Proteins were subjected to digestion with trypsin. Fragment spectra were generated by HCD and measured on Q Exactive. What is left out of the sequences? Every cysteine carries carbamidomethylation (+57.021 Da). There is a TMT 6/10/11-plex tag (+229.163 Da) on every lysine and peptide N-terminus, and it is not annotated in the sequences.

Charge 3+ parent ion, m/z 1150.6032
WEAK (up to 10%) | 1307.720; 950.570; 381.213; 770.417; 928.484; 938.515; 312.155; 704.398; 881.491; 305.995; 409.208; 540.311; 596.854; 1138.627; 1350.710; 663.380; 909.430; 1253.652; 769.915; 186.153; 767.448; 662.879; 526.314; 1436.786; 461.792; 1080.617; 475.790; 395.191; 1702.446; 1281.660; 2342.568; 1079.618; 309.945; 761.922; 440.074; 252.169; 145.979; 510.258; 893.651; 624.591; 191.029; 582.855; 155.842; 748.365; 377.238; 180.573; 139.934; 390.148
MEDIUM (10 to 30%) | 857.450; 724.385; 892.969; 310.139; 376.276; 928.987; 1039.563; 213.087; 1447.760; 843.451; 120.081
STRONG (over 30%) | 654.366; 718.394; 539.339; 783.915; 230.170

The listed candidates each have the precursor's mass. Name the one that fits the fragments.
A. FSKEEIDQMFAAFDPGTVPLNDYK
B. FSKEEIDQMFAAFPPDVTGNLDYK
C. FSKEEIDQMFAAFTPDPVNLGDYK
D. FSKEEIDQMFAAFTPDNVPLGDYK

FSKEEIDQMFAAFPPDVTGNLDYK, listed as B.

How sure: 0.99
Identified fragments:
m/z 654.366: y3
m/z 718.394: b8²⁺
m/z 539.339: y2
m/z 783.915: b9²⁺
m/z 230.170: cleaved tag
m/z 857.450: b10²⁺
m/z 724.385: y11²⁺
m/z 892.969: b11²⁺
m/z 310.139: internal PPD
m/z 376.276: y1
m/z 928.987: b12²⁺ isotope
m/z 1039.563: y7
m/z 213.087: internal PD
m/z 1447.760: y11
m/z 120.081: imm. F
m/z 1307.720: b7
m/z 950.570: b4
m/z 928.484: b12²⁺
m/z 938.515: y6
m/z 312.155: internal PDV
m/z 881.491: y5
m/z 409.208: internal PPDV
m/z 540.311: b5²⁺
m/z 596.854: b6²⁺
m/z 1138.627: y8
m/z 1350.710: y10
m/z 1253.652: y9
m/z 767.448: y4
m/z 475.790: b4²⁺
m/z 1079.618: b5
m/z 510.258: internal PPDVT
m/z 377.238: b1